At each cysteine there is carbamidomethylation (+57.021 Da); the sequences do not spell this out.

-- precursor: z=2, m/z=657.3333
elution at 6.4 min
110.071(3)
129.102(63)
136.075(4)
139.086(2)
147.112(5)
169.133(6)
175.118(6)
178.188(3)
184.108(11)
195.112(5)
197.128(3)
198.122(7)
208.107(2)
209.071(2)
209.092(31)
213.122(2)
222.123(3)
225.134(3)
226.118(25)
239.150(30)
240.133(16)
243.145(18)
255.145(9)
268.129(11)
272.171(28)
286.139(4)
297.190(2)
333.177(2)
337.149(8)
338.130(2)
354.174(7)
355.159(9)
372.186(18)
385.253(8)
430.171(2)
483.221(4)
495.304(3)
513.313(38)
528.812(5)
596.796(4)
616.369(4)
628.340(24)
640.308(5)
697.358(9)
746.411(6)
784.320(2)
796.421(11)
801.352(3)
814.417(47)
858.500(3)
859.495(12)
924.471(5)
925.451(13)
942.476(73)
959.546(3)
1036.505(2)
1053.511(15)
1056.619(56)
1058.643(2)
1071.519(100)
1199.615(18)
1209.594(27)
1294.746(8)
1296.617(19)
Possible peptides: {"NKEQWDQLPR": 0.99}
Modifications: none
Intensity explained: 54%
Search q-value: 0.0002
Residues whose order the peaks leave open: none
Annotated peaks: y1 (175.118), b2-H2O (225.134), b2-NH3 (226.118), b2 (243.145), y2-NH3 (255.145), y2 (272.171), b3-H2O (354.174), b3-NH3 (355.159), b3 (372.186), y3 (385.253), int QWD (430.171), b4-NH3 (483.221), y4-H2O (495.304), y4 (513.313), y5 (628.340), b6-NH3 (784.320), b6 (801.352), y6 (814.417), y7-H2O (924.471), y7-NH3 (925.451), y7 (942.476), y8-H2O (1053.511), y8 (1071.519), y9 (1199.615)

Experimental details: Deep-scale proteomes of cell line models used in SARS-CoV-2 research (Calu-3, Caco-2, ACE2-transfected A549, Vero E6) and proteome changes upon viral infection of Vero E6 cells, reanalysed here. The proteins had been digested by trypsin. For these measurements the instrument was Orbitrap Fusion Lumos.